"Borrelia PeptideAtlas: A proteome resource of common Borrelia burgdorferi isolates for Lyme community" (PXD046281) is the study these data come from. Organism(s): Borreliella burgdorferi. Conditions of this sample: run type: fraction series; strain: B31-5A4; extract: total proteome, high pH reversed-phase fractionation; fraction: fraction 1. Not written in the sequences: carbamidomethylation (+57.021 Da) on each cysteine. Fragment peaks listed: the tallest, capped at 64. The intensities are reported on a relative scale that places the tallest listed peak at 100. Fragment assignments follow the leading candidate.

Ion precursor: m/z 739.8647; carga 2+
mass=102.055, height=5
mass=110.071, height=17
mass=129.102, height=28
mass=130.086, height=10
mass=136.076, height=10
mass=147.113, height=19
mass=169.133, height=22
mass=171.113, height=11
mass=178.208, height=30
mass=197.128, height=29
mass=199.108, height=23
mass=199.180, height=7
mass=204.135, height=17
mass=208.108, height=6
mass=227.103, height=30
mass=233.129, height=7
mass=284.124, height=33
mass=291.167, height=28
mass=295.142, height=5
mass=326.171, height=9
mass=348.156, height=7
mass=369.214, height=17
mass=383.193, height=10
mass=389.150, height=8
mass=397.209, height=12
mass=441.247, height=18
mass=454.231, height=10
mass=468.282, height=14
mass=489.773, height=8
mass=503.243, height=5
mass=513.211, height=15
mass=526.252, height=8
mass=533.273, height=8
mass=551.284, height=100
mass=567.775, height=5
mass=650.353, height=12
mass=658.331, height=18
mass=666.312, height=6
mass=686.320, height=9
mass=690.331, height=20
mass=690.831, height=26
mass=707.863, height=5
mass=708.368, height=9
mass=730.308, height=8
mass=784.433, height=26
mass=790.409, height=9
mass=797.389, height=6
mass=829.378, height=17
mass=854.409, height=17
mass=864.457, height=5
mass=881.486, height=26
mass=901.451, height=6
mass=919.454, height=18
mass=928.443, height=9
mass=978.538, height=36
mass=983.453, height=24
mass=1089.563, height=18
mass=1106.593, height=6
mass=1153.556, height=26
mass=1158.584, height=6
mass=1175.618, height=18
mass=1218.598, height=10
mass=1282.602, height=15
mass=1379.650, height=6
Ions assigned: y5+ at 551.28, PEG internal at 284.12, PE internal at 227.10, b2+ at 197.13, y1-H2O+ at 129.10, y3+ at 291.17, y13++ isotope at 690.83, y11+ at 1153.56, y9+ at 983.45, PE-CO internal at 199.11, a2+ at 169.13, y13++ at 690.33, y1+ at 147.11, y11-CH4SO+ at 1089.56, y13-CH4SO++ at 658.33, y9-CH4SO+ at 919.45, y8+ at 854.41, b8+ at 829.38, y2+ at 204.14, y12+ at 1282.60, PEGI internal at 397.21, y6+ at 650.35, GI internal at 171.11, y12-CH4SO+ at 1218.60, Imm-Y at 136.08, b4+ at 383.19, y1-NH3+ at 130.09, y4+ at 454.23, y8-CH4SO+ at 790.41, b9+ at 928.44, b3+ at 326.17, y5-H2O+ at 533.27, PEGIE internal at 526.25, PYS internal at 348.16, y7+ at 797.39, y13+ at 1379.65, b9-CH4SO+ at 864.46, Imm-E at 102.06, prec-CH4SO++ at 707.86
Leading candidate: VPEGIEGM(ox)VPYSGK
Chance of being right: 0.99
Modifications: oxidation on M8 | Error: +1.7 ppm | Intensity explained: 68% | Bond coverage: 13 of 13 | Precursor neutral mass: 1477.715 Da | Order taken from the database: none